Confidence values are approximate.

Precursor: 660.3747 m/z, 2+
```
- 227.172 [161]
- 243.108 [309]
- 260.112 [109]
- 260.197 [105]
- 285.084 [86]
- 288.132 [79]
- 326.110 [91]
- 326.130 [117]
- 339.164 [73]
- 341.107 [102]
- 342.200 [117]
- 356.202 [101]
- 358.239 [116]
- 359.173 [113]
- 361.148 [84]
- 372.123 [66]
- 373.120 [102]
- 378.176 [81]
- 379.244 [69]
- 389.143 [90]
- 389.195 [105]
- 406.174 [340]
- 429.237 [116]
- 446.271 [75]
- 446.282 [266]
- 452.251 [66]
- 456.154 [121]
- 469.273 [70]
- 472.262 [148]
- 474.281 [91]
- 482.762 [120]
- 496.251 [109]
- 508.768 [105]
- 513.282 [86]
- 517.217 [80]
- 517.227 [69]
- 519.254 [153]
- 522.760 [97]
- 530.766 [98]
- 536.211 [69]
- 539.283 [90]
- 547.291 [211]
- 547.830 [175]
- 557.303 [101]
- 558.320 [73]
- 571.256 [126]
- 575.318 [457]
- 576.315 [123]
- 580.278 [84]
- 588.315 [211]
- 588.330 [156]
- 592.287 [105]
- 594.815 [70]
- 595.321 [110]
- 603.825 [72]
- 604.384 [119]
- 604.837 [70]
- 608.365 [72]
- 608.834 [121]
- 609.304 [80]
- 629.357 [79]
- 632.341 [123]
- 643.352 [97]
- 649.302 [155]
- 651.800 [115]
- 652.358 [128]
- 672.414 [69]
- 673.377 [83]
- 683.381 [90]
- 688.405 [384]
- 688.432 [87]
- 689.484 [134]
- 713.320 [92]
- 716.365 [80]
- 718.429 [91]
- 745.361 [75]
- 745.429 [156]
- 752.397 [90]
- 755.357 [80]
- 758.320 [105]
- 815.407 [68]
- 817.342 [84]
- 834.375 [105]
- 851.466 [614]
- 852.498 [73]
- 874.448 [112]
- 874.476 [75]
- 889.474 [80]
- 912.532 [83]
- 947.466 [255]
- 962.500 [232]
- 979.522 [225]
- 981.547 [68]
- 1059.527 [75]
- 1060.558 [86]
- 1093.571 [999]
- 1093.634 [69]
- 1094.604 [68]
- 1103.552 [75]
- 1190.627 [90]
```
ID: LINQYIEWLK
Confidence: 0.99
Modified residues: none; Monoisotopic mass: 1318.7285 Da; Precursor mass error: +4.8 ppm; Explained intensity: 37%; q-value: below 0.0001; Protein: Arylacetamide deacetylase (AADAC, P22760); Order not fixed by the main ion series: L9-K10
Peak assignments: y2 +LK 260.20 | y3 +W 446.27 | y4 +E 575.32 | y5 +I 688.41 | y6 +Y 851.47 | y7 +Q 979.52 | y8 +N 1093.57 | y8++ 547.29 | y9++ +I 603.83 | b2 +LI 227.17 | b4 +NQ 469.27 | b5 +Y 632.34 | b6 +I 745.43 | b7 +E 874.48 | b8 +W 1060.56 | y4-H2O 557.30 | y7-NH3 962.50 | y9-H2O++ 594.82 | y9-NH3++ 595.32 | b4-NH3 452.25 | int NQY 406.17 | int INQY 519.25

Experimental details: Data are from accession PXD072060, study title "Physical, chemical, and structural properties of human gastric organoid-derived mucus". Organisms in this study: Homo sapiens and Sus scrofa domesticus. Proteolysis was carried out with trypsin. The experiment used Bruker Daltonics timsTOF series as its mass spectrometer.